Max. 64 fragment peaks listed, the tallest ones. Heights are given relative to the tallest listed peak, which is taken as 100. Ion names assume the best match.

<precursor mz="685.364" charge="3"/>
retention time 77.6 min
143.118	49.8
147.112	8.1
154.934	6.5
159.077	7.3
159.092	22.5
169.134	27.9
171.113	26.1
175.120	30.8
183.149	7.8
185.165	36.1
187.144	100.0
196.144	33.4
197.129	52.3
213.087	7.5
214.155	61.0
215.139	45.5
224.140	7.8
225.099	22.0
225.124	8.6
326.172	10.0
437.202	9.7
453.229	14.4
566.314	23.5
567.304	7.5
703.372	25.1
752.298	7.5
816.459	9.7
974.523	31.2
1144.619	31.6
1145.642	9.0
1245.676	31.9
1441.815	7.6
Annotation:
| m/z | ion |
|---|---|
| 175.120 | y1 |
| 453.229 | y3 |
| 566.314 | y4 |
| 703.372 | y5 |
| 816.459 | y6 |
| 974.523 | y8 |
| 1144.619 | y10 |
| 1245.676 | y11 |
| 224.140 | b2-18 |
| 225.124 | b2-17 |
| 567.304 | b5-18 |
| 214.155 | a2 |
ID: QIETLSHTGLSALHLMFR
Certainty: 0.90
Monoisotopic mass: 2053.0779 Da
Matched intensity: 36%
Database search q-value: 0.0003
Neutral mass: 2053.070 Da
Order not shown by the fragments: Q1-H7, G9-L10, S11-A12, M16-F17

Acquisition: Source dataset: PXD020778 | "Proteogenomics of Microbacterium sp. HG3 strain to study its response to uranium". The analysed material came from Microbacterium sp. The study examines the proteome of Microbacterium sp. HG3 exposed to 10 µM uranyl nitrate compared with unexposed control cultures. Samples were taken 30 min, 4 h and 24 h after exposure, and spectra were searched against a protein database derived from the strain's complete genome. Recorded for this sample: strain: HG3. Proteolysis was carried out with trypsin. Tandem mass spectra were obtained on Q Exactive HF.